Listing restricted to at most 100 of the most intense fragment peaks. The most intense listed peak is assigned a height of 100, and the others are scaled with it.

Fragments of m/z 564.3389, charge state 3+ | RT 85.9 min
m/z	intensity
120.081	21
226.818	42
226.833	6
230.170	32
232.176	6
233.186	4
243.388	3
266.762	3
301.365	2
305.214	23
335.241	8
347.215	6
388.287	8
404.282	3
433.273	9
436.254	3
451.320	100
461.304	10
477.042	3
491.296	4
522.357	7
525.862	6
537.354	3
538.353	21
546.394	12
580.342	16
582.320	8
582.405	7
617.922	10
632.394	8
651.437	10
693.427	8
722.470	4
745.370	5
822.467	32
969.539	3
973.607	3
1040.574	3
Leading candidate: [TMTpro]-QFIEFALSK[TMTpro] (very strong)
Error: -0.1 ppm
Bonds covered: 8 of 8
Neutral mass: 1689.995 Da
Peak labels: {"120.081": "imm F", "305.214": "intact tag", "433.273": "b1", "451.320": "y1", "538.353": "y2", "580.342": "b2", "651.437": "y3", "693.427": "b3", "722.470": "y4", "822.467": "b4", "969.539": "b5", "1040.574": "b6"}

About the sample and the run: The digestion used trypsin. Data were collected on Orbitrap Fusion Lumos.